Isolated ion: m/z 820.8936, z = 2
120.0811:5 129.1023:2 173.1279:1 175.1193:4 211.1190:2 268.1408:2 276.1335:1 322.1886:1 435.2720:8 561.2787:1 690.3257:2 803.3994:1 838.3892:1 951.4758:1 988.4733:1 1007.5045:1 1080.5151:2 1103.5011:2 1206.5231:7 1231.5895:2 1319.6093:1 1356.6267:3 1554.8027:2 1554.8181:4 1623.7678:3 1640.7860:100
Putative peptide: [Carbamidomethyl]-ARFEELC[Carbamidomethyl]QDLFR 0.70 / something else 0.30
Neutral mass: 1639.773 Da
Fragment annotation: 120.0811 -> imm F; 175.1193 -> y1; 268.1408 -> b2-NH3; 322.1886 -> y2; 435.2720 -> y3; 561.2787 -> b4; 690.3257 -> b5; 803.3994 -> b6; 838.3892 -> y6; 951.4758 -> y7; 1080.5151 -> y8; 1206.5231 -> b9; 1319.6093 -> b10; 1356.6267 -> y10; 1640.7860 -> parent

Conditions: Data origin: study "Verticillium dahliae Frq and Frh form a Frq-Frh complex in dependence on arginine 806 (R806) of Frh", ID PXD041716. Sample source (organism): Verticillium dahliae JR2. Experimental condition: strain: JR2; material: mycelium; medium: simulated xylem medium; time: 2 days; extract: GFP pull-down eluate. Proteolysis: trypsin. The mass spectrometer was Q Exactive HF. Note that fragments of known charge are reported as if singly charged.